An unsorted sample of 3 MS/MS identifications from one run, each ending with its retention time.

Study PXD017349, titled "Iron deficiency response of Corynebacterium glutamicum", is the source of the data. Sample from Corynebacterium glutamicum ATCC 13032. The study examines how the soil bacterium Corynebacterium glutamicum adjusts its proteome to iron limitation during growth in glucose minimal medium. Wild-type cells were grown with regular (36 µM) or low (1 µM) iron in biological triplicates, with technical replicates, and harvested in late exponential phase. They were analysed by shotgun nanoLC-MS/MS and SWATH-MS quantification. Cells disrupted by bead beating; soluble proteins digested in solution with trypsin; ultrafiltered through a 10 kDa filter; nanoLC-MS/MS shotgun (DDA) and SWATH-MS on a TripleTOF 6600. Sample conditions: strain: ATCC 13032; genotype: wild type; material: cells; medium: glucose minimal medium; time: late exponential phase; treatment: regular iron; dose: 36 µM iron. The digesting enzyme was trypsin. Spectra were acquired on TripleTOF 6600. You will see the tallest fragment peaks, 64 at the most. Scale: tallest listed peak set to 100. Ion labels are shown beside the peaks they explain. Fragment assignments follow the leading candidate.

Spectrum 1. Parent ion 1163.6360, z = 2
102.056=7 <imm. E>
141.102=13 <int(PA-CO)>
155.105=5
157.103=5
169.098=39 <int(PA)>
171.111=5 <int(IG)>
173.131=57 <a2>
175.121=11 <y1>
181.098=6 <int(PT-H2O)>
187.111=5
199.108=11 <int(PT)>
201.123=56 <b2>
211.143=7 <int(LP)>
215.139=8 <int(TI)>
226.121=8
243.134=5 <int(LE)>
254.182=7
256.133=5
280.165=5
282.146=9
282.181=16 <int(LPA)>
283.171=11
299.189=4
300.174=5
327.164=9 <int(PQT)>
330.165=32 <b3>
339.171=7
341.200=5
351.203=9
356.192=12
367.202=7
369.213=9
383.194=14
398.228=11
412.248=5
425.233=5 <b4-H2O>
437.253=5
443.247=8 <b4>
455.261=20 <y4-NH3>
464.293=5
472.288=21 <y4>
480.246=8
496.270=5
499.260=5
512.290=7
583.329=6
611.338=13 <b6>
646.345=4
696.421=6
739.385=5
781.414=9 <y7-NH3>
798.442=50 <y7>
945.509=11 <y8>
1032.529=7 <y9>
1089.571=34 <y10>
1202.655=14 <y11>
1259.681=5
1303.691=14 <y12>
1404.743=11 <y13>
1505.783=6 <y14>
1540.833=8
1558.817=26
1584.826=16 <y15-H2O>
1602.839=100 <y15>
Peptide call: SLELPALPTTTIGSFPQTPSIR (prob. 99%)
Retention time: 83.1 min

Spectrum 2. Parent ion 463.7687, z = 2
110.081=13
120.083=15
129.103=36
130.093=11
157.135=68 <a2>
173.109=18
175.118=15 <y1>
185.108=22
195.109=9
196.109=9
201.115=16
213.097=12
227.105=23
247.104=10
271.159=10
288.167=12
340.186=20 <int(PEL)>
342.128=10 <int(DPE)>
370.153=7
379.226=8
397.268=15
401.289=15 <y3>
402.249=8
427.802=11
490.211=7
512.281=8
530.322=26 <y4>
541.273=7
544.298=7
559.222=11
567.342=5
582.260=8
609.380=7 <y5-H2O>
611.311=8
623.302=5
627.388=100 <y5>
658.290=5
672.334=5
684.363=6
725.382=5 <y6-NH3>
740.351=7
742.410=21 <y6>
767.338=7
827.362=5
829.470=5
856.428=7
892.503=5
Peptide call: AIDPELLR (prob. 99%)
Retention time: 48.3 min

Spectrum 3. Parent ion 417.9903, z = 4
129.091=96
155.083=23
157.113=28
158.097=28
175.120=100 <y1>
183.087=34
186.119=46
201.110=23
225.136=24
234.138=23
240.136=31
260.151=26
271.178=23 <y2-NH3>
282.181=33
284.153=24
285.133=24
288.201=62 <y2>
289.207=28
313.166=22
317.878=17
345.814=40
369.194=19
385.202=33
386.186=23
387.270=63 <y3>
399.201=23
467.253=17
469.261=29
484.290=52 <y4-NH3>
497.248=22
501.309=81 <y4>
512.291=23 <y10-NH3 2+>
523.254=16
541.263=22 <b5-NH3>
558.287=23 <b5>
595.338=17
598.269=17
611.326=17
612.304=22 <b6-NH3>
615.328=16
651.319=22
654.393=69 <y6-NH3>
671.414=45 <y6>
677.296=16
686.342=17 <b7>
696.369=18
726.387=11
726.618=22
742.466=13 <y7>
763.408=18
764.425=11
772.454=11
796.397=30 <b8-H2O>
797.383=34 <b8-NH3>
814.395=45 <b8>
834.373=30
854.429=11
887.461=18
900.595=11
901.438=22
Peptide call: QATKEAGQIAGLNVLR (prob. 99%)
Retention time: 52.9 min